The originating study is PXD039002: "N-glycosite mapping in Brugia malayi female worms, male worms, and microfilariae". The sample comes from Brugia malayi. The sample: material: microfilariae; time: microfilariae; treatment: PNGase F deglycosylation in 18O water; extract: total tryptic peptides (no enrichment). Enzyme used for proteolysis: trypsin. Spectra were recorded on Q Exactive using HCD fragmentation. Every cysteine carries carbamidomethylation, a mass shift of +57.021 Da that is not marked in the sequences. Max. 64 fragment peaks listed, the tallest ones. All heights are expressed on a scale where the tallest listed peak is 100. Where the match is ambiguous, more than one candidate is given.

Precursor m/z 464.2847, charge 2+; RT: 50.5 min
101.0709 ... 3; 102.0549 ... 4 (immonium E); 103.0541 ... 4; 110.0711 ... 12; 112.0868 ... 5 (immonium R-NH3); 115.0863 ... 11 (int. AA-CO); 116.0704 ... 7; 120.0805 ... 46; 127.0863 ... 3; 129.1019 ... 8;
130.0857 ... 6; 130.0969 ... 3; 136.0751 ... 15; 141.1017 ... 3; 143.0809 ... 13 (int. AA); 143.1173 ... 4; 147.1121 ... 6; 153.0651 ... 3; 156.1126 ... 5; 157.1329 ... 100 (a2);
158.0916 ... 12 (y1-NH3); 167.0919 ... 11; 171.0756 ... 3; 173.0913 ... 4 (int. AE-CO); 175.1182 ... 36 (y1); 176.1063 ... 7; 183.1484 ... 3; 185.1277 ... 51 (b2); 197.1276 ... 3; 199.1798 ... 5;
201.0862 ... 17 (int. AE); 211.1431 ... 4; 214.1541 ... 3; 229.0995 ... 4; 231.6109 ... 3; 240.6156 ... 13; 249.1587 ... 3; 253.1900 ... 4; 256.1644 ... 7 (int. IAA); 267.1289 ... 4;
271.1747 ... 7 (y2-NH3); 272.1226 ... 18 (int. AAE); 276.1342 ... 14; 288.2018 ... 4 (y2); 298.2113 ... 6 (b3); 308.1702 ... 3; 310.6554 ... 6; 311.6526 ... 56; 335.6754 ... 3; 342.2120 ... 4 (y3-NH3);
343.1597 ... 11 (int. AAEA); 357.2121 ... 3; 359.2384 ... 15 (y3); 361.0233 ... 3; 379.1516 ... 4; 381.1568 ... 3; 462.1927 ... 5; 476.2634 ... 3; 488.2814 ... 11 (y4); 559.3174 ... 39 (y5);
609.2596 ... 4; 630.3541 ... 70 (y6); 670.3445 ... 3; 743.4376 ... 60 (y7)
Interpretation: AIIAAEAIR (high)
Calculated mass: 926.5549 Da
Precursor mass error: -0.1 ppm
Matched intensity: 62%
Bonds covered: 7 of 8
Precursor neutral mass: 926.555 Da
Residues whose order the peaks leave open: A1-I2